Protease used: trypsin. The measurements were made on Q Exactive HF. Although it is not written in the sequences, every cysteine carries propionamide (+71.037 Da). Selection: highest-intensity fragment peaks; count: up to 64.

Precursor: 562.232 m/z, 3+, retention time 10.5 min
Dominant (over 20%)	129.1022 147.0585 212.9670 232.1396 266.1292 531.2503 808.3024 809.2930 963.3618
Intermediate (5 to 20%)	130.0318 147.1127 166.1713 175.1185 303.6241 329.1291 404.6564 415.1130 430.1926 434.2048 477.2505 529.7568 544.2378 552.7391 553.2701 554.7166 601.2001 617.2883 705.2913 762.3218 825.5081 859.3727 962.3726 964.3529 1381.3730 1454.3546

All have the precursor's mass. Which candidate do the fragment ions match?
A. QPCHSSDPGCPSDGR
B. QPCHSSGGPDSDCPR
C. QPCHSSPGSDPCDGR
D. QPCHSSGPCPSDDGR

Chosen: A (QPCHSSDPGCPSDGR). A count of matched b and y ions gives 9 for A, 1 for B, 2 for C and 2 for D.

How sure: very high
Fragment annotation: {"531.2503": "y(5)", "232.1396": "y(2)", "809.2930": "b(7)-NH3", "266.1292": "y(5)++", "808.3024": "b(7)-H2O", "963.3618": "b(9)-NH3", "404.6564": "b(7)-H2O++", "859.3727": "y(8)", "962.3726": "b(9)-H2O", "705.2913": "y(6)", "762.3218": "y(7)", "175.1185": "y(1)", "430.1926": "y(8)++", "329.1291": "int. PGC", "303.6241": "b(5)-H2O++", "434.2048": "y(4)"}